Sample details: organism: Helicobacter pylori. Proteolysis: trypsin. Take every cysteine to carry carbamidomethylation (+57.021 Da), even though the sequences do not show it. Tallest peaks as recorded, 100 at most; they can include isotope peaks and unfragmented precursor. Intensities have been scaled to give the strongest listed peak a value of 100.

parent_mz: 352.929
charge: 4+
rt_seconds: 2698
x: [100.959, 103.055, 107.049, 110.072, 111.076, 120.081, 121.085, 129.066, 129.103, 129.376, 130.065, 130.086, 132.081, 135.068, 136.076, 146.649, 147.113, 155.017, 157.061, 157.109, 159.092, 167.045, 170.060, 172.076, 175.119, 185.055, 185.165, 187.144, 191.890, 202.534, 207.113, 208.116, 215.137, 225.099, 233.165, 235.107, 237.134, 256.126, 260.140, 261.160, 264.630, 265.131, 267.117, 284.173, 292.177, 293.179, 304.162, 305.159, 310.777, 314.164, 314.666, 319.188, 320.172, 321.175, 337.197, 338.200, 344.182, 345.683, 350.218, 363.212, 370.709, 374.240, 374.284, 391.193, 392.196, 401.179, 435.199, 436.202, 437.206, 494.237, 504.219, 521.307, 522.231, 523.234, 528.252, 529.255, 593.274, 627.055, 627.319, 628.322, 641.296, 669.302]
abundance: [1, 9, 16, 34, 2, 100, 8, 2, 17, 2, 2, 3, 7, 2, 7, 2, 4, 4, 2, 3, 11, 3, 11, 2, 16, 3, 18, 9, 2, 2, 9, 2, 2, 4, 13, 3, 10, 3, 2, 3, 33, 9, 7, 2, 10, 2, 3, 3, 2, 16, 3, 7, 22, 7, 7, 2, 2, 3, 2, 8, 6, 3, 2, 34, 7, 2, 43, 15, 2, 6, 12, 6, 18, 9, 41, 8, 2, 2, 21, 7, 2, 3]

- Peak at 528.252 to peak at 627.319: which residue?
  Difference 99.067, in line with valine (V) (residue mass 99.068).

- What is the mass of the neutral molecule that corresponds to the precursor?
  Computed: 1407.687 Da. Method: (m/z − 1.00728) × 4.

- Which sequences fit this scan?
  RYDSFIVHSER
Confidence: 99%

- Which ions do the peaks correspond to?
  110.072: H immonium, 111.076: H immonium isotope, 120.081: F immonium, 121.085: F immonium isotope, 136.076: Y immonium, 157.109: y1-H2O, 175.119: y1, 207.113: int. SF-CO, 208.116: int. SF-CO isotope, 225.099: int. HS, 233.165: int. FI-CO, 235.107: int. SF, 237.134: int. VH, 261.160: int. FI, 264.630: y4++, 265.131: y4++ isotope, 292.177: a2, 293.179: a2 isotope, 304.162: y2, 305.159: y5-H2O++, 314.164: y5++, 314.666: y5++ isotope, 320.172: b2, 321.175: b2 isotope, 350.218: int. IVH, 370.709: y6++, 391.193: y3, 392.196: y3 isotope, 435.199: b3, 436.202: b3 isotope, 437.206: b3 2nd isotope, 494.237: a4, 504.219: b4-H2O, 522.231: b4, 523.234: b4 isotope, 528.252: y4, 529.255: y4 isotope, 627.319: y5, 628.322: y5 isotope, 669.302: b5